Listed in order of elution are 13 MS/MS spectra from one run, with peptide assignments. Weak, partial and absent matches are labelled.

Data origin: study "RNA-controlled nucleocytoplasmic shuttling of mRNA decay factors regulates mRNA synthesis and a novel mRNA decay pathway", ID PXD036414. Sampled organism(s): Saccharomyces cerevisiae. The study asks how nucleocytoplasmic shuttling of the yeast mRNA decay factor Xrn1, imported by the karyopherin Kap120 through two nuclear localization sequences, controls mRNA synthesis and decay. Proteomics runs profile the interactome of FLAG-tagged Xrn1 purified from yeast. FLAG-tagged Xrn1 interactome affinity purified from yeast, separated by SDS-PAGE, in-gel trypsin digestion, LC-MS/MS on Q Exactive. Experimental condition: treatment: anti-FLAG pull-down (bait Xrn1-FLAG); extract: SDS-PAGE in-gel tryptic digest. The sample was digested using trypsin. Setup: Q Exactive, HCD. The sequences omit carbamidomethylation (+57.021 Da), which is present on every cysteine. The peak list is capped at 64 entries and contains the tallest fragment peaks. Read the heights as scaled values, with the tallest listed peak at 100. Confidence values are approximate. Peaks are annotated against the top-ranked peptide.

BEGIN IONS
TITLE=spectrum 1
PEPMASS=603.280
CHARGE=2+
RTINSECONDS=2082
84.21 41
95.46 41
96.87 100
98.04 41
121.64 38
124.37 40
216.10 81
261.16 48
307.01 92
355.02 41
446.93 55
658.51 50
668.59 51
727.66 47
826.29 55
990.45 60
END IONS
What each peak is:
y2	261.16
y9	990.45
b2	216.10
ID: SQSNAADRDNK, probability 60% / none of these, probability 40%

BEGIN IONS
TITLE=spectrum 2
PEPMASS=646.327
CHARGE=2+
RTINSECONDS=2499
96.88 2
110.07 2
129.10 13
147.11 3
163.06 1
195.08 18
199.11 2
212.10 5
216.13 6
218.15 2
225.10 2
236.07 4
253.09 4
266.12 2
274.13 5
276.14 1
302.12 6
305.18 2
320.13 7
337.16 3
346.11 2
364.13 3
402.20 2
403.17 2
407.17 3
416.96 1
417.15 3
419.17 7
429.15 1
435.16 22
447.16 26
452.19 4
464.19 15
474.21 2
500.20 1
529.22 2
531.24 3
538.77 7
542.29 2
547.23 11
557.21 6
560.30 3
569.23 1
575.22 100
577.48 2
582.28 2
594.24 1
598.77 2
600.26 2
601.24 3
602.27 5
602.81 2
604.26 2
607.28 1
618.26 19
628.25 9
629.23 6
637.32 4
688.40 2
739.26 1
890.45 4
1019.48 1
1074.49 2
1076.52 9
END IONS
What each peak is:
y1	147.11
y2	218.15
y3	305.18
y6	560.30
y7	688.40
y9	890.45
y11	1076.52
y11^2+	538.77
y12^2+	602.81
b2	216.13
b4	402.20
b6	604.26
y1-H2O	129.10
y6-H2O	542.29
b2-NH3	199.11
precursor-H2O^2+	637.32
ID: SKGESDKPSASAK, probability 90%
Mods: none; Chemical formula: C52H90N16O22; Share of listed intensity explained: 16%; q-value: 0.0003

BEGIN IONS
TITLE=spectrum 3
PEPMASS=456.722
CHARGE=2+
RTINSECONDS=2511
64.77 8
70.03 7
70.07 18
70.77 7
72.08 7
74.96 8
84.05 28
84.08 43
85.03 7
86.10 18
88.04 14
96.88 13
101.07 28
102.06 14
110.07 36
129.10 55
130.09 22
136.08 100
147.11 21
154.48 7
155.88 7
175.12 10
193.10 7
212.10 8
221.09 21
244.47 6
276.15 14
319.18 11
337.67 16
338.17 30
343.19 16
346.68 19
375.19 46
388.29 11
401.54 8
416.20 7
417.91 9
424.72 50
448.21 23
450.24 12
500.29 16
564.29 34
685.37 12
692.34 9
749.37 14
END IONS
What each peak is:
y1	175.12
y5	564.29
y6^2+	346.68
y7	749.37
y7^2+	375.19
b2	221.09
y5-CH4SO	500.29
y6-NH3^2+	338.17
y7-CH4SO	685.37
y7-CH4SO^2+	343.19
a2	193.10
precursor-CH4SO^2+	424.72
precursor-NH3^2+	448.21
Imm-Q-NH3	84.05
Imm-K-NH3	84.08
Imm-Q	101.07
Imm-Y	136.08
ID: YGQGGM[Oxidation]KR, probability 95%
Mods: oxidation on M6; Chemical formula: C37H61N13O12S; Share of listed intensity explained: 57%; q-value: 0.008

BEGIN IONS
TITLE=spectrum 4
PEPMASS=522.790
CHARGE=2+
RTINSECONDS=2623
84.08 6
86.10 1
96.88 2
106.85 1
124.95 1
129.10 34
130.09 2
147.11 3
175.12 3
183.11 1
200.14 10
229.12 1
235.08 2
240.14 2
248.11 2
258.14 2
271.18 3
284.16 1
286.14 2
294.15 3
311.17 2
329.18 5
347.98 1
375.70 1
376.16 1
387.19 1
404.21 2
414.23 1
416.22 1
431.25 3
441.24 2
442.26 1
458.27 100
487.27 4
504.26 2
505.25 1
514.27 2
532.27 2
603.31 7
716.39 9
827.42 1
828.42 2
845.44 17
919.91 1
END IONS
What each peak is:
y1	147.11
y3	404.21
y4	532.27
y5	603.31
y6	716.39
y7	845.44
y8^2+	487.27
b2	200.14
b3	329.18
b4	442.26
y1-H2O	129.10
y1-NH3	130.09
y2-H2O	258.14
y3-NH3	387.19
y7-H2O	827.42
b2-NH3	183.11
b3-H2O	311.17
precursor-NH3^2+	514.27
int. IAQQ	441.24
Imm-K-NH3	84.08
Imm-L/I	86.10
ID: AKEIAQQEK, probability 99%
Mods: none; Chemical formula: C44H77N13O16; Share of listed intensity explained: 45%; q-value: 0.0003

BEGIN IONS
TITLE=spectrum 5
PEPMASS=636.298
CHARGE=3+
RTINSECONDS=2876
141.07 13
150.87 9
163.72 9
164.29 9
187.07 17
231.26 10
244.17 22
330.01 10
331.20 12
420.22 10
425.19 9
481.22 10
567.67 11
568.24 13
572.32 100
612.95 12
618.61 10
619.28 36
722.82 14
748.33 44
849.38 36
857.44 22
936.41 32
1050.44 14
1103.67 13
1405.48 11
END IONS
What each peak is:
y2	244.17
y3	331.20
y5	619.28
y6	748.33
y7	849.38
y7^2+	425.19
y8	936.41
y9	1050.44
b2	187.07
b9	857.44
b9-H2O^2+	420.22
ID: GEIKPSSGTNSTECQSPK, probability 90%
Mods: only the fixed ones; Chemical formula: C76H127N23O32S; Share of listed intensity explained: 50%; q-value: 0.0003

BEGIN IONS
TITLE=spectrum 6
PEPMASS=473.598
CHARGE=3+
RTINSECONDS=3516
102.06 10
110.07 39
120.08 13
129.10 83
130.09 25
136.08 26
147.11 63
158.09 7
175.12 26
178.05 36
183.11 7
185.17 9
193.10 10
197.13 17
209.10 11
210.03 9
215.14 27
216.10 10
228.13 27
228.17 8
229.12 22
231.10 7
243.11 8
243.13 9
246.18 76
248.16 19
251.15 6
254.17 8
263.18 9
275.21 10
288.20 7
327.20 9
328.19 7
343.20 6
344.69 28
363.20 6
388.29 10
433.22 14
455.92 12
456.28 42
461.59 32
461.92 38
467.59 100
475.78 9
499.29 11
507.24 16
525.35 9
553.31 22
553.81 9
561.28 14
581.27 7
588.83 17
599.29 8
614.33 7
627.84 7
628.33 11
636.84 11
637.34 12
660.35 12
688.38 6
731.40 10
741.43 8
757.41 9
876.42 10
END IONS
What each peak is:
y1	147.11
y2	275.21
y3	388.29
y4	525.35
y4^2+	263.18
y6	741.43
y9^2+	553.31
y10^2+	588.83
b2	243.13
b11^2+	636.84
y1-H2O	129.10
y1-NH3	130.09
y8-H2O^2+	475.78
b4-H2O	433.22
b5-H2O	561.28
b6-H2O	660.35
b8-H2O	876.42
b9-H2O^2+	507.24
b11-H2O^2+	627.84
b11-NH3^2+	628.33
a1	102.06
a2	215.14
precursor-H2O^3+	467.59
Imm-H	110.07
b11^2+ iso1	637.34
ID: ELAHQVTDHLKK, probability 99%
Mods: none; Chemical formula: C62H103N19O19; Share of listed intensity explained: 47%; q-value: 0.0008

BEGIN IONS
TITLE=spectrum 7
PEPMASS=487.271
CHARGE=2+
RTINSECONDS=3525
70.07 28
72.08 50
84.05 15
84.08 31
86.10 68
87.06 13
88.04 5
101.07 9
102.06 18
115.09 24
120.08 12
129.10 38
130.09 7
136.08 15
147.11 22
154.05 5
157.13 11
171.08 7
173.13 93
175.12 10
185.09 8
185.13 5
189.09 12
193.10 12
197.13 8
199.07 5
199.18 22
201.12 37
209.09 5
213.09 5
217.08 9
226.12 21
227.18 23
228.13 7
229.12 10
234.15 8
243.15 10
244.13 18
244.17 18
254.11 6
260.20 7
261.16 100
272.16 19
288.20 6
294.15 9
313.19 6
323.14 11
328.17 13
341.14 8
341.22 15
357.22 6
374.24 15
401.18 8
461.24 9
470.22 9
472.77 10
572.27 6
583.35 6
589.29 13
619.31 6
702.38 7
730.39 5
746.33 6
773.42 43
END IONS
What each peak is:
y1	147.11
y2	261.16
y4	461.24
y5	589.29
y6	702.38
y7	773.42
b2	201.12
b3	272.16
y1-H2O	129.10
y1-NH3	130.09
y2-H2O	243.15
y2-NH3	244.13
y5-NH3	572.27
a2	173.13
a3	244.17
int. IA-CO	157.13
int. IA	185.13
int. AIQ	313.19
Imm-E-H2O	84.05
Imm-K-NH3	84.08
Imm-L/I	86.10
Imm-N	87.06
Imm-Q	101.07
Imm-E	102.06
ID: SIAIQAENK, probability 99%
Mods: none; Chemical formula: C41H72N12O15; Share of listed intensity explained: 57%; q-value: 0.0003

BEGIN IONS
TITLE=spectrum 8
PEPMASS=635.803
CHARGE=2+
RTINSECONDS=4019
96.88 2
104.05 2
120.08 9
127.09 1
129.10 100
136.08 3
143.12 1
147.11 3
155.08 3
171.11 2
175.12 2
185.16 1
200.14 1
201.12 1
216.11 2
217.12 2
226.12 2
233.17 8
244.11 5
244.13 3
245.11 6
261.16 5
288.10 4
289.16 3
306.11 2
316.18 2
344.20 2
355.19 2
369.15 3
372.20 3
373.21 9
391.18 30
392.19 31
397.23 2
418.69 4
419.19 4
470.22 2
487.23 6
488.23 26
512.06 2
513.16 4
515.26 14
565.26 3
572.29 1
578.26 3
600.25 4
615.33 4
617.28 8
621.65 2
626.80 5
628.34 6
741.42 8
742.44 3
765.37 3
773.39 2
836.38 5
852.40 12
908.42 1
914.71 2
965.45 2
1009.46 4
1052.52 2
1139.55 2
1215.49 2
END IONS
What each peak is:
y1	175.12
y5	565.26
y7	765.37
y8	852.40
y10	1052.52
y11	1139.55
b3	306.11
b4	419.19
b3-H2O	288.10
precursor-H2O^2+	626.80
Imm-M	104.05
ID: MSSISSISSESR, probability 90%
Mods: none; Chemical formula: C49H87N15O22S; Share of listed intensity explained: 10%; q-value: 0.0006

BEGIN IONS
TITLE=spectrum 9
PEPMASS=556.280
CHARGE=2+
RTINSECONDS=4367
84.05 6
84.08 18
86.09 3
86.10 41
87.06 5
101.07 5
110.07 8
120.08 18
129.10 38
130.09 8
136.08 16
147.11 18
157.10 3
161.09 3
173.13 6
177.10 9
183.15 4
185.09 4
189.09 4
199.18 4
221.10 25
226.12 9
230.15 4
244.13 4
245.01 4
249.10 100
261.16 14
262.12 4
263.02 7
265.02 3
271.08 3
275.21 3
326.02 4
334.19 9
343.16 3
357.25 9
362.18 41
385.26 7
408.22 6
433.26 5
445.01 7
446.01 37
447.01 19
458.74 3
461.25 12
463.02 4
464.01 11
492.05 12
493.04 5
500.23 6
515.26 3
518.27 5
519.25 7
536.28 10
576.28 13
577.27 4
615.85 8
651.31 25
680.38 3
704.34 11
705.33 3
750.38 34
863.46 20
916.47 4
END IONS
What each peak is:
y1	147.11
y2	261.16
y3	408.22
y4	536.28
y5	651.31
y6	750.38
y7	863.46
b2	249.10
b3	362.18
b4	461.25
b5	576.28
b6	704.34
y1-H2O	129.10
y1-NH3	130.09
y2-NH3	244.13
y4-H2O	518.27
y4-NH3	519.25
a1	84.05
a2	221.10
a3	334.19
a4	433.26
int. FN	262.12
int. VDQ	343.16
Imm-K-NH3	84.08
Imm-L/I	86.10
Imm-N	87.06
Imm-Q	101.07
Imm-H	110.07
Imm-F	120.08
ID: [Gln->pyro-Glu]-QHIVDQFNK, probability 99%
Mods: cyclisation to pyroglutamate on the N-terminus; Chemical formula: C50H74N14O15; Share of listed intensity explained: 68%; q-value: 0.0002

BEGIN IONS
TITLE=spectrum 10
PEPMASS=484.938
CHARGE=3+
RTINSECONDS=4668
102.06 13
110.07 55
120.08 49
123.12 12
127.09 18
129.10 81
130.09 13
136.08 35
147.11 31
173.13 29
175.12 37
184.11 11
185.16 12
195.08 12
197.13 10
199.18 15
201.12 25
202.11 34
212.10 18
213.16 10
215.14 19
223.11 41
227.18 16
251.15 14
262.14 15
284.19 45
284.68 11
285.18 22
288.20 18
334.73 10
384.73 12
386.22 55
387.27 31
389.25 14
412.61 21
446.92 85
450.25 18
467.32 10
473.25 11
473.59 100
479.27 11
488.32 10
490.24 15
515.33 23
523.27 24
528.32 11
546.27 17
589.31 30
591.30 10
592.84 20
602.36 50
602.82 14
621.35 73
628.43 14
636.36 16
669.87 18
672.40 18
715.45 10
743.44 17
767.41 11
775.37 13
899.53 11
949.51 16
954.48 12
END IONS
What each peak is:
y1	175.12
y2	288.20
y3	387.27
y4	515.33
y5	602.36
y6	715.45
y8	899.53
y9^2+	528.32
y10^2+	592.84
y11^2+	621.35
y12^2+	669.87
y12^3+	446.92
b2	212.10
b2-NH3	195.08
a2	184.11
Imm-E	102.06
ID: NPGERPSLSQVLR, probability 99%
Mods: none; Chemical formula: C61H105N21O20; Share of listed intensity explained: 28%; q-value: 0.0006

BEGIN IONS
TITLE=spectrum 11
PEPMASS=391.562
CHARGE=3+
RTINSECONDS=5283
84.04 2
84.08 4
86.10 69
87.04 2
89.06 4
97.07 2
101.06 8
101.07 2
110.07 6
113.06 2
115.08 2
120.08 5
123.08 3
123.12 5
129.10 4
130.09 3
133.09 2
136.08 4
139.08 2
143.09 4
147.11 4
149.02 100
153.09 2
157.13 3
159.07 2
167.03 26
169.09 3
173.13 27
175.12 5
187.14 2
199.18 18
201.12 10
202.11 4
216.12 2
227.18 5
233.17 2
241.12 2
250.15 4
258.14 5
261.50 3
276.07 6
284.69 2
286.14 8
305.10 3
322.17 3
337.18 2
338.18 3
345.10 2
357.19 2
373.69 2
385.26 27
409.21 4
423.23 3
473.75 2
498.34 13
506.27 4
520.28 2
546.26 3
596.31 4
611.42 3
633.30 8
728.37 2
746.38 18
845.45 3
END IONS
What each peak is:
y1	147.11
y3	409.21
y4	546.26
y5	633.30
y6	746.38
y6^2+	373.69
y7	845.45
y7^2+	423.23
y8^2+	473.75
b2	227.18
y1-H2O	129.10
y1-NH3	130.09
y6-H2O	728.37
a2	199.18
int. LSH	338.18
Imm-K-NH3	84.08
Imm-L/I	86.10
Imm-H	110.07
Imm-F	120.08
ID: LLTVLSHFDK, probability 99%
Mods: none; Chemical formula: C55H89N13O15; Share of listed intensity explained: 34%; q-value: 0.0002

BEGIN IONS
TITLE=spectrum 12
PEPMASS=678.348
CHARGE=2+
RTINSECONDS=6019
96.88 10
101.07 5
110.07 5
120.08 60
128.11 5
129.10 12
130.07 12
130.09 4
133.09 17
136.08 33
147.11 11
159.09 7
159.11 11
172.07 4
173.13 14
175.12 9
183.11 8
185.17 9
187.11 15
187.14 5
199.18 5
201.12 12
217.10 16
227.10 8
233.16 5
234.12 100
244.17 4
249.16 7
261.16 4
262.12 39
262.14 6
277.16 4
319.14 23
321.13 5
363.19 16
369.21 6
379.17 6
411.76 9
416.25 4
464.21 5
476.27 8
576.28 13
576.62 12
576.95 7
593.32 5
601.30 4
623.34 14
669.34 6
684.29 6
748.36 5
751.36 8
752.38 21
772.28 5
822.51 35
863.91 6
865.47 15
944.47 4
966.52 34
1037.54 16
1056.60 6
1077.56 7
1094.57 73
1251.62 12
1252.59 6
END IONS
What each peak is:
y1	147.11
y2	262.14
y3	363.19
y4	476.27
y5	623.34
y6	752.38
y7	865.47
y8	966.52
y9	1037.54
y10	1094.57
b2	262.12
b3	319.14
y1-H2O	129.10
y1-NH3	130.09
y10-NH3	1077.56
a2	234.12
precursor-H2O^2+	669.34
int. FI-CO	233.16
int. FI	261.16
Imm-F	120.08
ID: NFGATLEFITDK, probability 99%
Mods: none; Chemical formula: C62H94N14O20; Share of listed intensity explained: 55%; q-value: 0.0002

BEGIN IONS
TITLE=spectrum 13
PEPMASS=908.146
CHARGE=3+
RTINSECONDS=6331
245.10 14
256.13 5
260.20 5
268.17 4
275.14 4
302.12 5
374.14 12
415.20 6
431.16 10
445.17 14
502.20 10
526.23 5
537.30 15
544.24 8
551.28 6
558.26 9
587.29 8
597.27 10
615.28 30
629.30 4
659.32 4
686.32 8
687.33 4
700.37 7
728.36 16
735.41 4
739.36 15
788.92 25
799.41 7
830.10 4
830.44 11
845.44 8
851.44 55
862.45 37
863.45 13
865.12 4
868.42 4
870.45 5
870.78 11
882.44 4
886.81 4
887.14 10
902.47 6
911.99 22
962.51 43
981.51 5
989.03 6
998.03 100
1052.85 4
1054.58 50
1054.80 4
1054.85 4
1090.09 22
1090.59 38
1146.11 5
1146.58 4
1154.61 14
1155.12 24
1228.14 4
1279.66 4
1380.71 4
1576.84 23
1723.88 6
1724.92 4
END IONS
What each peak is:
y2	260.20
y5	537.30
y7	739.36
y12	1279.66
y13	1380.71
y15	1576.84
y15^2+	788.92
y16	1723.88
y16^2+	862.45
y17^2+	911.99
y18^2+	962.51
y19^2+	998.03
y20^2+	1054.58
y21^2+	1090.09
y22^2+	1154.61
y23^2+	1228.14
y24^3+	851.44
y25^3+	870.45
b3	268.17
b4	415.20
b5	544.24
b6	615.28
b7	728.36
b8	799.41
b11	1146.58
y19-H2O^2+	989.03
y22-NH3^2+	1146.11
b5-H2O	526.23
b6-CH4SO	551.28
b6-H2O	597.27
b8-CH4SO	735.41
b9-H2O	882.44
b10-H2O	981.51
a6	587.29
a7	700.37
precursor-CH4SO^3+	886.81
precursor-NH3^3+	902.47
int. PM[Oxidation]	245.10
int. GPM[Oxidation]	302.12
int. PM[Oxidation]E	374.14
int. GPM[Oxidation]E	431.16
int. PM[Oxidation]EA	445.17
int. PM[Oxidation]EAI	558.26
int. PM[Oxidation]EAIA	629.30
y25^3+ iso1	870.78
precursor-CH4SO^3+ iso1	887.14
y21^2+ iso1	1090.59
y22^2+ iso1	1155.12
ID: IGPM[Oxidation]EAIATVFPVTGLVRDSDGGYIK, probability 99%
Mods: oxidation on M4; Chemical formula: C122H196N30O38S; Share of listed intensity explained: 89%; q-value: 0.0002